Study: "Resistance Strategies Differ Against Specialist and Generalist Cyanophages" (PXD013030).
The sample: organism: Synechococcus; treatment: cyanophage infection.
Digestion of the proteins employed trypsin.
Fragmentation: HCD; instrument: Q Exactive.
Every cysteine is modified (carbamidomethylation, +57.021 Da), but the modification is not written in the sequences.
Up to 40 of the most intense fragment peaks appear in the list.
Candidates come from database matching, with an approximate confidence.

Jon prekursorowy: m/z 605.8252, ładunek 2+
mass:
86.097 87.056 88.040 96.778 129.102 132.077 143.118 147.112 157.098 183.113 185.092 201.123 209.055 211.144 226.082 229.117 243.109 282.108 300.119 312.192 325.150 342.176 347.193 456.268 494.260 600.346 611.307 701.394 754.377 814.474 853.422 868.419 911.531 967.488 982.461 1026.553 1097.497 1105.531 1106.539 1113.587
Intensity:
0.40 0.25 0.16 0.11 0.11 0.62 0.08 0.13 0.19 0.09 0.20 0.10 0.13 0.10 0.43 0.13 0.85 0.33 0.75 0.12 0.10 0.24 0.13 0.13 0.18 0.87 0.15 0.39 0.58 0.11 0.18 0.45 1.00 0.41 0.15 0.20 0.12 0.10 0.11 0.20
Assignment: PSDPLTPAVSAR
Reliability: 99%
Alternative assignments: none close
Monoisotopic mass: 1209.6354 Da
Backbone bonds with an ion: 6 of 11
Residues the ladder does not order: P7-R12
Assignments:
- y6, 600.35
- y7, 701.39
- y8, 814.47
- y9, 911.53
- y9 2+, 456.27
- y10, 1026.55
- y11, 1113.59
- b2, 185.09
- b3, 300.12
- b6, 611.31
- b3-H2O, 282.11
- a2, 157.10
- int(PL), 211.14
- int(PLT), 312.19
- Imm-L/I, 86.10
- Imm-D, 88.04
Probable co-eluting peptide: NQVNPYFAEK [z=2] - y1 147.11, b2 243.11, b3 342.18, y3 347.19, y4 494.26, y6 754.38, y7 868.42, y8 967.49